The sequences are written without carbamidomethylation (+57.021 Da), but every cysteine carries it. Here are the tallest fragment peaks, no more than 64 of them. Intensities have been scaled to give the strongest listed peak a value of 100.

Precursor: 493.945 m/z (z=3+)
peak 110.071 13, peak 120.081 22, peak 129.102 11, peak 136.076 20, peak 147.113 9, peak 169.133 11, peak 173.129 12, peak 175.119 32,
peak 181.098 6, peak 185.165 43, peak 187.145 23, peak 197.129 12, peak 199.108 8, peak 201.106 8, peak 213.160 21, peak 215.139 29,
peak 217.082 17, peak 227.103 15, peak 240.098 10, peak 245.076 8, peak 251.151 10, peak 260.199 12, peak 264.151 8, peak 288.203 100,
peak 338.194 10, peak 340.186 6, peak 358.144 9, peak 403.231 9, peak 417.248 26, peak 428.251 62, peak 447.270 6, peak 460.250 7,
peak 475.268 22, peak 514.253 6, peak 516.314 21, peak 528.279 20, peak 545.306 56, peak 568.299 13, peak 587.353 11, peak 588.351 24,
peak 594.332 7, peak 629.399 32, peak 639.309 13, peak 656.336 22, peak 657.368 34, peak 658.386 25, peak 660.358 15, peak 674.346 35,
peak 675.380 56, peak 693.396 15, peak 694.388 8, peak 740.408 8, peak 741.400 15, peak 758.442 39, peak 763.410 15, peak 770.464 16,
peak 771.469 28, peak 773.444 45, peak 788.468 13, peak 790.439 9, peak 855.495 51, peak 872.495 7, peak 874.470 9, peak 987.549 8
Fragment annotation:
mz,ion
175.119,y(1)
288.203,y(2)
417.248,y(3)
545.306,y(4)
674.346,y(5)
874.470,y(7)
987.549,y(8)
693.396,b(6)
528.279,y(4)-17
264.151,y(4)-18^2+
656.336,y(5)-18
475.268,b(4)-18
588.351,b(5)-18
675.380,b(6)-18
338.194,b(6)-18^2+
788.468,b(7)-18
215.139,a(2)
110.071,immonium H
Call: ELLHLSIEQEIR
Posterior probability: 99%
Modified residues: none
Formula: C65H110N18O21
Intensity explained: 38%
Bonds covered: 8 of 11
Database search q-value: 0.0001
Protein match: Uveal autoantigen with coiled-coil domains and ankyrin repeats (Uaca, Q8CGB3)
Another precursor seems to contribute: MPELIDIR/2 at m/z 493.77, with b(3) 358.144, y(3) 403.231, y(4) 516.314, y(5) 629.399, y(6) 758.442, y(7) 855.495

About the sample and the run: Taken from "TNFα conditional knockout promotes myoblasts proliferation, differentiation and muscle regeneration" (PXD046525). Biological source: Mus musculus. The sample: material: primary myoblasts; genotype: floxed control (Tnf flox); time: 2 days differentiation; extract: nuclear protein fraction. Digestion of the proteins employed trypsin. Spectra were recorded on Orbitrap Exploris 480 using HCD fragmentation.